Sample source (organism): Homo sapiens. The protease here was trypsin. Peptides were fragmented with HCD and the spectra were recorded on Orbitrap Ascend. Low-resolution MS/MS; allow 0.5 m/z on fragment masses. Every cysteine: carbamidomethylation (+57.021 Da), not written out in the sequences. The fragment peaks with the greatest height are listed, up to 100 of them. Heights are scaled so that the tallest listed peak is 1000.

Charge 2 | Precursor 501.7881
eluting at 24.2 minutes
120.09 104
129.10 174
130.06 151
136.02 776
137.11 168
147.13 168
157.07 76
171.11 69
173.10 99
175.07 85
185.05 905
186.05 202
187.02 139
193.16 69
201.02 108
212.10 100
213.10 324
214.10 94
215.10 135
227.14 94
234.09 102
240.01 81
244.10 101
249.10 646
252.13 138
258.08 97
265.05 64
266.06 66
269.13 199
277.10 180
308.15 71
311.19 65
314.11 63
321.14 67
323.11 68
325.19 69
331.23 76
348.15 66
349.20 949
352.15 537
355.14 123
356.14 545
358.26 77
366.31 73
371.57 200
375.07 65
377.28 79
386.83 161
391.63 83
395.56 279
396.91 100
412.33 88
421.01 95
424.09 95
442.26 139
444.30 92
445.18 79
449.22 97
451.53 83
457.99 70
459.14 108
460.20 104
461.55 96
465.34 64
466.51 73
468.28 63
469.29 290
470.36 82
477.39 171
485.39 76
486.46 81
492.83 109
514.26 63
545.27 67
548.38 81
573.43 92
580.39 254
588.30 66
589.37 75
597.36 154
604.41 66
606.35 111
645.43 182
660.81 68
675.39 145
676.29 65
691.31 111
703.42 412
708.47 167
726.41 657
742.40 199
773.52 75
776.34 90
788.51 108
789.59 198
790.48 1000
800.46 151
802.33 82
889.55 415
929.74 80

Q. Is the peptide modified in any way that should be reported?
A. Yes. Modification(s): a heavy SILAC label on K9.

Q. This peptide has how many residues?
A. The peptide has 9 residues.

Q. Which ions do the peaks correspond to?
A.
- y2 +PK[Label:13C(6)15N(2)], 252.13
- y3 +P, 349.20
- y4 +Q, 477.39
- y5 +E, 606.35
- y6 +P, 703.42
- y6++, 352.15
- y7 +S, 790.48
- y8 +V, 889.55
- b2 +LV, 213.10
- y3-H2O, 331.23
- y5-H2O, 588.30
- y5-NH3, 589.37
- y7-NH3, 773.52
- precursor-H2O++, 492.83

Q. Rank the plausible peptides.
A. LVSPEQPPK[Label:13C(6)15N(2)], 99%

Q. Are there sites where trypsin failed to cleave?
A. None present.

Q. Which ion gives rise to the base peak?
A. The peak at m/z 790.48 is assigned to y7, which represents the last 7 residues (SPEQPPK), charge 1+.

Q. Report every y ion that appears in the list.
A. y2, y3, y4, y5, y6, y7 and y8.